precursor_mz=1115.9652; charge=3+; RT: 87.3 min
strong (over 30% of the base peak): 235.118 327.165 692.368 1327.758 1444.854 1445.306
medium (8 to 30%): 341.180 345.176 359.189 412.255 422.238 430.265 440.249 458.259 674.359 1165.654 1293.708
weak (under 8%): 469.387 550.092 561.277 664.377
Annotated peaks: 1293.708 = y(15), 1165.654 = y(26)²⁺, 1327.758 = y(29)²⁺, 345.176 = b(4), 458.259 = b(5), 692.368 = b(7), 327.165 = b(4)-H2O, 440.249 = b(5)-H2O, 674.359 = b(7)-H2O, 430.265 = a(5), 664.377 = a(7), 235.118 = int PH, 359.189 = int GSTI
Proposed peptide: VGSTIPHPVQGEAAAGVVLLRPAAAGTGVIAGGPVR [low, 60%]
Precursor neutral mass: 3344.874 Da

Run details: The sample was taken from Microbacterium sp. Conditions of this sample: strain: Viu2A. Digestion enzyme: trypsin. What were the spectra measured on? Q Exactive HF.